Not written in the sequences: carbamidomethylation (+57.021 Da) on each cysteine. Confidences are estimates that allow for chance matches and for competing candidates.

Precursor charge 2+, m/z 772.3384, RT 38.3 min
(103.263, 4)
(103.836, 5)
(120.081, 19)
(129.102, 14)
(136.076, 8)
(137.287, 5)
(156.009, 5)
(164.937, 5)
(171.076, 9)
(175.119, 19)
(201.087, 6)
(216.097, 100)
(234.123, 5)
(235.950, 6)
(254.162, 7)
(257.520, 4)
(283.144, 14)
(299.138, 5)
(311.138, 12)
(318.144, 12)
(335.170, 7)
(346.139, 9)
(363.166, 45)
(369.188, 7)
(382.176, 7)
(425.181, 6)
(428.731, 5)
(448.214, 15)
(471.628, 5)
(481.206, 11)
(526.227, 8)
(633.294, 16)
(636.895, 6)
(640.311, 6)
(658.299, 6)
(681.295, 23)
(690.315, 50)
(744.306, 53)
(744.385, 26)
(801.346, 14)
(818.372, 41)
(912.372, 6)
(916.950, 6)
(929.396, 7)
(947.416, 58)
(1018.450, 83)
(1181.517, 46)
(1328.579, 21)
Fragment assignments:
* 175.119 = y1 +R
* 448.214 = y4 +ASD
* 633.294 = y6 +GQ
* 690.315 = y7 +G
* 818.372 = y8 +Q
* 947.416 = y9 +E
* 1018.450 = y10 +A
* 1181.517 = y11 +Y
* 1328.579 = y12 +F
* 216.097 = b2 +TN
* 363.166 = b3 +F
* 526.227 = b4 +Y
* 801.346 = y8-NH3
* 346.139 = b3-NH3
* 335.170 = a3
* 201.087 = internal-AE
* 283.144 = internal-FY-CO
* 311.138 = internal-FY
* 382.176 = internal-FYA
* 425.181 = internal-NFY
* 120.081 = Imm-F
* 136.076 = Imm-Y
Matches:
1) TNFYAEQGGQASDR (99%)
PTMs: none
Formula: C64H94N20O25
Theoretical neutral mass: 1542.6699 Da
Error: -5.0 ppm

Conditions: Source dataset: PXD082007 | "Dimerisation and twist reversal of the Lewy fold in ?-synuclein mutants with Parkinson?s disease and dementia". This sample is of Homo sapiens origin. Sample details: material: brain; extract: sarkosyl-insoluble fraction; clinical group: Parkinson's disease; method: label-free LC-MS/MS, Q Exactive Plus. Cleaved with trypsin. The fragmentation method was HCD.